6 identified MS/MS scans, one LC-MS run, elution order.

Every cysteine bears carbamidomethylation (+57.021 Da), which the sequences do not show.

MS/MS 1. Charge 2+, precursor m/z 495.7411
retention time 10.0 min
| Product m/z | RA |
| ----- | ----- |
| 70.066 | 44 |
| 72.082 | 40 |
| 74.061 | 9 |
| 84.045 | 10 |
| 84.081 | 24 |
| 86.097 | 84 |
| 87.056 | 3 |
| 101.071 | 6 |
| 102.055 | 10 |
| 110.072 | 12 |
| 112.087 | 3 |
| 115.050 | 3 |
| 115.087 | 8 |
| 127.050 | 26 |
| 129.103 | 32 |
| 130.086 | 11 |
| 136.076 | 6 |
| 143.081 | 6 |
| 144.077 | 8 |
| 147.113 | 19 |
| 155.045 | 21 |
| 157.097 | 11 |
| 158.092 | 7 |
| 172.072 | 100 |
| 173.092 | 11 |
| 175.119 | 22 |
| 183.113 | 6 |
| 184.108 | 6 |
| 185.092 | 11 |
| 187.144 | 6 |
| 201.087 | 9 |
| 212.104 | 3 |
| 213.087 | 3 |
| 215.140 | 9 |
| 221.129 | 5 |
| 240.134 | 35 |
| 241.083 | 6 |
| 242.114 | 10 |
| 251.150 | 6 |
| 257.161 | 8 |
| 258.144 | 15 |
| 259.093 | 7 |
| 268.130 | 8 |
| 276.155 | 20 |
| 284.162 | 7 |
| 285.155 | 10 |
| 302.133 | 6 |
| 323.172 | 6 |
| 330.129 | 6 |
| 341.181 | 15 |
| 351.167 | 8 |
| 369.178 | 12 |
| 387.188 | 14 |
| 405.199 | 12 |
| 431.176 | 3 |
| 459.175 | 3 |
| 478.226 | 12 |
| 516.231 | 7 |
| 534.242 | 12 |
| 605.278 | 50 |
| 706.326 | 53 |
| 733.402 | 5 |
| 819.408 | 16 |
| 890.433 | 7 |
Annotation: y1 +K = 147.113, y2 +E = 276.155, y3 +E = 405.199, y4 +E = 534.242, y5 +A = 605.278, y6 +T = 706.326, y7 +L = 819.408, b2 +GN = 172.072, b3 +L = 285.155, y1-H2O = 129.103, y1-NH3 = 130.086, y2-H2O = 258.144, y3-H2O = 387.188, y4-H2O = 516.231, b2-NH3 = 155.045, b3-NH3 = 268.130, b4-NH3 = 369.178, a2 = 144.077, a3 = 257.161, internal TA = 173.092, internal LT-CO = 187.144, internal AE = 201.087, internal LT = 215.140, internal EE-H2O = 241.083, internal EE = 259.093, internal TAE = 302.133, internal AEE = 330.129, internal TAEE = 431.176, internal AEEE = 459.175, immonium T = 74.061, immonium E-H2O = 84.045, immonium K-NH3 = 84.081, immonium L/I = 86.097, immonium N = 87.056, immonium E = 102.055
Best candidate: GNLTAEEEK
Assignment confidence: 0.99
Formula: C40H67N11O18
Calculated monoisotopic mass: 989.4666 Da
Organism: Myxococcus xanthus

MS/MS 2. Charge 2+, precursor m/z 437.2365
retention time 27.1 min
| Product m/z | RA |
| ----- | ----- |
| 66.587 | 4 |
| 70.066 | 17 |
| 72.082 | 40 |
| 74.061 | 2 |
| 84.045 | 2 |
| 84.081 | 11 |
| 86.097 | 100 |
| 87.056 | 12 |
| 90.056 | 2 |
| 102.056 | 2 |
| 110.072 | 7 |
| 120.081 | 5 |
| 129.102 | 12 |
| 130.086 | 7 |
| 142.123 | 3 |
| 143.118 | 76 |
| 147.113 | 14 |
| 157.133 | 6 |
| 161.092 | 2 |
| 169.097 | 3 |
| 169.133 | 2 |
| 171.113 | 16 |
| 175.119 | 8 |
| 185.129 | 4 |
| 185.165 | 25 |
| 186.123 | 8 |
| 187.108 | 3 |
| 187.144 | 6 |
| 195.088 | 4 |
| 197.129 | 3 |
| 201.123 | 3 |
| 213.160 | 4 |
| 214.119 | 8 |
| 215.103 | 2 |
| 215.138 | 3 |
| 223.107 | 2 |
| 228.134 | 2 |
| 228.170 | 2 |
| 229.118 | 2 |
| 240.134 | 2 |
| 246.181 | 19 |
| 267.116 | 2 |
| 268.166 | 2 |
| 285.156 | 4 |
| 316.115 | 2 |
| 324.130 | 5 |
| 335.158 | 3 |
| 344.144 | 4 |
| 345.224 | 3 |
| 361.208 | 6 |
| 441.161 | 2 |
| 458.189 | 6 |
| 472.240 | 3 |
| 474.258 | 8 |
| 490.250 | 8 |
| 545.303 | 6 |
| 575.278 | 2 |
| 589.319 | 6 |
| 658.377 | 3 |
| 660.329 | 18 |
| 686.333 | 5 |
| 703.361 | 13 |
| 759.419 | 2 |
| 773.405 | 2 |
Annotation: y1 +K = 147.113, y2 +V = 246.181, y3 +D = 361.208, y4 +E = 490.250, y5 +V = 589.319, y6 +N = 703.361, b2 +GL = 171.113, b3 +N = 285.156, y1-H2O = 129.102, y1-NH3 = 130.086, y2-H2O = 228.170, y4-H2O = 472.240, y6-NH3 = 686.333, a2 = 143.118, internal NV-CO = 186.123, internal DV-CO = 187.108, internal VE-CO = 201.123, internal NV = 214.119, internal DV = 215.103, internal LN = 228.134, internal VE = 229.118, internal VED = 344.144, internal NVED = 458.189, immonium V = 72.082, immonium E-H2O = 84.045, immonium K-NH3 = 84.081, immonium L/I = 86.097, immonium N = 87.056, immonium E = 102.056
Best candidate: GLNVEDVK
Assignment confidence: 0.99
Formula: C37H64N10O14
Calculated monoisotopic mass: 872.4603 Da
Organism: Myxococcus xanthus

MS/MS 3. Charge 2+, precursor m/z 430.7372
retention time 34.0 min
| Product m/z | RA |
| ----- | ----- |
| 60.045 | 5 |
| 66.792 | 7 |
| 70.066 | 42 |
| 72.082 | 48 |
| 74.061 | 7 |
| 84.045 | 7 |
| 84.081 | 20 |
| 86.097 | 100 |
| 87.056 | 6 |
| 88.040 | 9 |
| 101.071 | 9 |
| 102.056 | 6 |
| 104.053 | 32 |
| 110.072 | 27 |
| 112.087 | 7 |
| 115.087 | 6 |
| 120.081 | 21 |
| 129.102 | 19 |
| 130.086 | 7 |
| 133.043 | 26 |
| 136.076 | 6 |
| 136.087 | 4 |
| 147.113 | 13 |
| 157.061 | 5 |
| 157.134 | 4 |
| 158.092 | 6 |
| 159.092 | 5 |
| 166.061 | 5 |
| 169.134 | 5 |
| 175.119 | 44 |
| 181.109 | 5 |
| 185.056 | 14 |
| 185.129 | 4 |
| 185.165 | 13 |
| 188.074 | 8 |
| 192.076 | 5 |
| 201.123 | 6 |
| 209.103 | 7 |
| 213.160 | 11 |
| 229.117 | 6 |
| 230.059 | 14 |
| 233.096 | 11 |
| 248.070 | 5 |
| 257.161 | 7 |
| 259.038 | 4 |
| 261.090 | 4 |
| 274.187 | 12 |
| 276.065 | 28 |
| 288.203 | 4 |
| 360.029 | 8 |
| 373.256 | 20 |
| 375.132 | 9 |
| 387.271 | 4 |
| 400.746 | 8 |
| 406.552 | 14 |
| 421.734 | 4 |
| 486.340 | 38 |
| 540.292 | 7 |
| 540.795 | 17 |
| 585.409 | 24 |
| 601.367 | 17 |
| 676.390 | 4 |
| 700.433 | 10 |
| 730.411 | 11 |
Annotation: y1 +R = 175.119, y2 +V = 274.187, y3 +V = 373.256, y4 +L = 486.340, y5 +V = 585.409, y6 +D = 700.433, b2 +CD = 276.065, b3 +V = 375.132, y1-NH3 = 158.092, y2-NH3 = 257.161, a1 = 133.043, a2 = 248.070, precursor-H2O 2+ = 421.734, internal VL-CO = 185.165, internal VL = 213.160, immonium V = 72.082, immonium L/I = 86.097, immonium D = 88.040, immonium R-NH3 = 112.087
Best candidate: CDVLVVR
Assignment confidence: 0.99
Formula: C36H65N11O11S
Calculated monoisotopic mass: 859.4586 Da
Organism: Myxococcus xanthus

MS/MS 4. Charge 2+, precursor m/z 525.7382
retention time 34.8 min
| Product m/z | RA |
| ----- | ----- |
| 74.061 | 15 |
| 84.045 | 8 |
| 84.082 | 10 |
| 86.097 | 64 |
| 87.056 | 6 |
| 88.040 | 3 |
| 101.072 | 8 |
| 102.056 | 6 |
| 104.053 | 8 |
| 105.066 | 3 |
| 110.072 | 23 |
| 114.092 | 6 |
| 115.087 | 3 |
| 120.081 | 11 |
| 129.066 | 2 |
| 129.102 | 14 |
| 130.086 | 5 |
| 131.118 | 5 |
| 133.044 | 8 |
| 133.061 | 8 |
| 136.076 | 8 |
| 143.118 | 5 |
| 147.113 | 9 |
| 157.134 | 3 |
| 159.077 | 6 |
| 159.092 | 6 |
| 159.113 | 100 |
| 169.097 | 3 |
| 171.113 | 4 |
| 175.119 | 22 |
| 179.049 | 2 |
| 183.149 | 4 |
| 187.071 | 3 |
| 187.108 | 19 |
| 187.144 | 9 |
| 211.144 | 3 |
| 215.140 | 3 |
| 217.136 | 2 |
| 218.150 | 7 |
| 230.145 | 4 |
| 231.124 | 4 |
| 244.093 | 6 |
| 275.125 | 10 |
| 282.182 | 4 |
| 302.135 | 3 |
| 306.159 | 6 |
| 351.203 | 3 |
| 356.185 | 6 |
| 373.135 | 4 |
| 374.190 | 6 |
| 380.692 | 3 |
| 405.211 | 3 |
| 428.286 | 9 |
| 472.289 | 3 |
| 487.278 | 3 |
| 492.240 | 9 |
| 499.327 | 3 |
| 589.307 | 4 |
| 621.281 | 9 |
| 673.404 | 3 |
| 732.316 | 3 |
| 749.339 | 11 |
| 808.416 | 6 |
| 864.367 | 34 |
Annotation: y1 +R = 175.119, y2 +M = 306.159, y3 +W = 492.240, y4 +E = 621.281, y5 +Q = 749.339, y6 +D = 864.367, b2 +SV = 187.108, b3 +D = 302.135, y5-NH3 = 732.316, b2-H2O = 169.097, a2 = 159.113, internal DQE = 373.135, immonium E-H2O = 84.045, immonium D = 88.040, immonium Q = 101.072, immonium E = 102.056, immonium M = 104.053, immonium W = 159.092
Best candidate: SVDQEWMR
Assignment confidence: 0.99
Formula: C44H67N13O15S
Calculated monoisotopic mass: 1049.4600 Da
Organism: Myxococcus xanthus

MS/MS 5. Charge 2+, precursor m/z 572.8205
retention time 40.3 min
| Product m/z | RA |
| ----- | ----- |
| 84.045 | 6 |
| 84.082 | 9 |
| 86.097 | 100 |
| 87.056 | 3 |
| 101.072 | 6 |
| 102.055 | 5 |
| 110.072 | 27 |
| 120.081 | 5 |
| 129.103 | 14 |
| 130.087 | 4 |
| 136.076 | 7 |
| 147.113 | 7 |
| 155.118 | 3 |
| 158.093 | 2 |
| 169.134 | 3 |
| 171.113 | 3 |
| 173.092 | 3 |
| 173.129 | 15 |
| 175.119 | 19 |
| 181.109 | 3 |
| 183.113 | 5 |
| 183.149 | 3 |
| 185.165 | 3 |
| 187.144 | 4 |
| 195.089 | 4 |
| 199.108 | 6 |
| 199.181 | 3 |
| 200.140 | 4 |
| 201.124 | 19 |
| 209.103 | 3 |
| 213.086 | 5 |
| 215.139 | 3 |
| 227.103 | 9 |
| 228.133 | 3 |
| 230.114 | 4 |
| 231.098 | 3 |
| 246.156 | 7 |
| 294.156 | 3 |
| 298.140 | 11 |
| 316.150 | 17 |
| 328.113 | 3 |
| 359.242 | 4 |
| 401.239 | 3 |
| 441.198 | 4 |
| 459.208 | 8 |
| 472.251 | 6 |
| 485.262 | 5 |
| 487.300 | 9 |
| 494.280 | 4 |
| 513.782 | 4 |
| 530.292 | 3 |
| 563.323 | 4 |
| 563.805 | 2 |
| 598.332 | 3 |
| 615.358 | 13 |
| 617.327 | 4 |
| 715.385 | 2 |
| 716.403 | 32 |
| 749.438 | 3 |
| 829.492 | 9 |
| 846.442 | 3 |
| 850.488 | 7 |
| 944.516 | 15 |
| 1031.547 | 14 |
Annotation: y1 +R = 175.119, y2 +A = 246.156, y3 +L = 359.242, y4 +Q = 487.300, y5 +Q = 615.358, y6 +T = 716.403, y7 +L = 829.492, y8 +D = 944.516, y9 +S = 1031.547, b2 +LS = 201.124, b3 +D = 316.150, y1-NH3 = 158.093, y5-NH3 = 598.332, b2-H2O = 183.113, b3-H2O = 298.140, a2 = 173.129, internal LT-CO = 187.144, internal LT = 215.139, internal TQ = 230.114, immonium Q-NH3 = 84.045, immonium L/I = 86.097, immonium Q = 101.072
Best candidate: LSDLTQQLAR
Assignment confidence: 0.99
Formula: C48H85N15O17
Calculated monoisotopic mass: 1143.6248 Da
Organism: Myxococcus xanthus

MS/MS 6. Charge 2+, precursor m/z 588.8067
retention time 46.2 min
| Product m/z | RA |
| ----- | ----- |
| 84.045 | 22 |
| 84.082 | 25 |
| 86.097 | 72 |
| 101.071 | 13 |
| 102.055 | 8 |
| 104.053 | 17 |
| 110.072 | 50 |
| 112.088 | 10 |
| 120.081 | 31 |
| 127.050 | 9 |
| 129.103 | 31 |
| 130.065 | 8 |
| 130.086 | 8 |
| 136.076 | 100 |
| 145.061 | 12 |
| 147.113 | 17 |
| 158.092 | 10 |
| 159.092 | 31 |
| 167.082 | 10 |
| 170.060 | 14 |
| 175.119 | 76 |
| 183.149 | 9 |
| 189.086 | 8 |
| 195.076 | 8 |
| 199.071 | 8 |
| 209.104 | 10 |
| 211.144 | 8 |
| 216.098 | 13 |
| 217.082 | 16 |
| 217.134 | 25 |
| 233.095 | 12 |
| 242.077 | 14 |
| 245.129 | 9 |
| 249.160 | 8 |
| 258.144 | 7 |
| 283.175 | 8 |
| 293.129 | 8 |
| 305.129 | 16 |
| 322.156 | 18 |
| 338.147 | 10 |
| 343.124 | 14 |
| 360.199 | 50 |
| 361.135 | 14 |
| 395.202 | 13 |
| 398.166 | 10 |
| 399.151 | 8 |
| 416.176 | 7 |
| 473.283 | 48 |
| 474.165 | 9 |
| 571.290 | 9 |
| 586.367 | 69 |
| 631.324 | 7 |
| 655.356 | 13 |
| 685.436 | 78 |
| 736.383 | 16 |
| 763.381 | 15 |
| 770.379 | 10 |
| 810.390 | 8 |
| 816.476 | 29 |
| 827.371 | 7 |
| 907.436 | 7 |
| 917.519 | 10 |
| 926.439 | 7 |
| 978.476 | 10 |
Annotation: y1 +R = 175.119, y3 +GQ = 360.199, y4 +L = 473.283, y5 +I = 586.367, y6 +V = 685.436, y7 +M = 816.476, y8 +T = 917.519, b2 +GS = 145.061, b4 +DT = 361.135, y1-NH3 = 158.092, b2-H2O = 127.050, b3-H2O = 242.077, b4-H2O = 343.124, b5-H2O = 474.165, internal DT-CO = 189.086, internal DT-H2O = 199.071, internal DT = 217.082, internal TM = 233.095, immonium Q-NH3 = 84.045, immonium L/I = 86.097, immonium Q = 101.071, immonium M = 104.053, immonium R-NH3 = 112.088
Best candidate: GSDTMVILGQR
Assignment confidence: 0.99
Formula: C48H85N15O17S
Calculated monoisotopic mass: 1175.5969 Da
Organism: Myxococcus xanthus

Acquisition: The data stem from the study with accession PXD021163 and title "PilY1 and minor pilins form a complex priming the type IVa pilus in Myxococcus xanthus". The origin of the sample is Myxococcus xanthus DK 1622. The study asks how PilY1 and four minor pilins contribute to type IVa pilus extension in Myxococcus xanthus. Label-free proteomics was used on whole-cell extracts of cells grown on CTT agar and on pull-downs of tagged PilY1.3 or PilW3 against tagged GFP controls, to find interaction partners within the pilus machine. Recorded for this sample: strain: DK1622 derivative. Proteins were digested with trypsin. Measured on Q Exactive.